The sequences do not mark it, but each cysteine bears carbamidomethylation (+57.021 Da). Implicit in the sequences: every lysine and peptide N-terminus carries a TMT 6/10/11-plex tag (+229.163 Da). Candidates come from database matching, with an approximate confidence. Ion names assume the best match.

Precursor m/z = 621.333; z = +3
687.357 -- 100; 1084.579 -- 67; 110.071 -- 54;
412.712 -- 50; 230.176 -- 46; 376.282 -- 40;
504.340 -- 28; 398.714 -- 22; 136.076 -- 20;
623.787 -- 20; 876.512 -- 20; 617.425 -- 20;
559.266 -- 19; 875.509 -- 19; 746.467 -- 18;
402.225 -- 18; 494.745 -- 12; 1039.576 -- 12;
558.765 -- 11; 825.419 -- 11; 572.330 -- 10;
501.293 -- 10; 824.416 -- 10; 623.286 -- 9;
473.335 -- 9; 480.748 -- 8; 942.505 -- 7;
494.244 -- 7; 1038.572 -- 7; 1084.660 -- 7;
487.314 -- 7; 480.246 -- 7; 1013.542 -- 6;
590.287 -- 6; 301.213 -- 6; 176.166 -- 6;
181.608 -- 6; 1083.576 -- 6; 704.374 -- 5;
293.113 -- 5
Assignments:
* 687.357 = b5
* 110.071 = immonium H
* 412.712 = b6 2+
* 376.282 = y1
* 504.340 = y2
* 136.076 = immonium Y
* 876.512 = y5 M+1
* 617.425 = y3
* 875.509 = y5
* 746.467 = y4
* 402.225 = b2
* 558.765 = b8 2+
* 572.330 = b4
* 501.293 = b3
* 824.416 = b6
* 623.286 = b9 2+
* 494.244 = b7 2+
* 1038.572 = y6
* 487.314 = y2-NH3
* 293.113 = internal YE
ID: GDVADHYEELQK 99%
Modified residues: only the fixed ones; Elemental formula: C76[13C]8H130N18[15N]2O27; Backbone bonds with an ion: 10 of 11; Termini: one end was not made by the enzyme; Residues whose order the peaks leave open: G1-D2

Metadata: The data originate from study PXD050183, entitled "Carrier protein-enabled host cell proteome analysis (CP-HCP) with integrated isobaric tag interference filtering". The sample was sourced from Escherichia coli. Recorded for this sample: strain: DH5-alpha; material: cell lysate digest; medium: LB broth. Proteins were proteolysed with trypsin. Fragment spectra were generated by HCD and measured on Orbitrap Fusion.